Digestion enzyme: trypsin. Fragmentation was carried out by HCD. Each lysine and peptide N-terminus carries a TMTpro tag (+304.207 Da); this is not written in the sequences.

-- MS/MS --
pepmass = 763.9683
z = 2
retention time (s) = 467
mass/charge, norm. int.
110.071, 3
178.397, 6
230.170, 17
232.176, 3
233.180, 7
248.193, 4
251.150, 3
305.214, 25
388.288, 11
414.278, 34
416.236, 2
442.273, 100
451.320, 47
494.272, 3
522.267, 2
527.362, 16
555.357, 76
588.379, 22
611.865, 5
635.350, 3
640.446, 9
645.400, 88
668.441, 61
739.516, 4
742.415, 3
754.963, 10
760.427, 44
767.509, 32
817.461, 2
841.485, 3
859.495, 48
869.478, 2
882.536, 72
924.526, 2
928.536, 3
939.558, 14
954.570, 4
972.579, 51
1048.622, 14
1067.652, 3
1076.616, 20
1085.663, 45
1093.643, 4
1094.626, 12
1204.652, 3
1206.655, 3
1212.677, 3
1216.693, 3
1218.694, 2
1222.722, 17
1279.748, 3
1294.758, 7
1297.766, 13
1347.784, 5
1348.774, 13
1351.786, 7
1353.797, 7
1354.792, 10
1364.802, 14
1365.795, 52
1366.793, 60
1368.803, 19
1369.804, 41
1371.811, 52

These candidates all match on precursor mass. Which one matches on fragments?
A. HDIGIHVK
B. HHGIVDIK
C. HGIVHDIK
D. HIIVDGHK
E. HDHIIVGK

Option D, HIIVDGHK.

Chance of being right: 99%
Assignments:
110.071 → Imm-H
305.214 → whole tag
414.278 → a1
442.273 → b1
451.320 → y1
527.362 → a2
555.357 → b2
588.379 → y2
640.446 → a3
645.400 → y3
668.441 → b3
739.516 → a4
742.415 → y4-H2O
754.963 → prec-H2O²⁺
760.427 → y4
767.509 → b4
841.485 → y5-H2O
859.495 → y5
882.536 → b5
939.558 → b6
954.570 → y6-H2O
972.579 → y6
1048.622 → a7
1067.652 → y7-H2O
1076.616 → b7
1085.663 → y7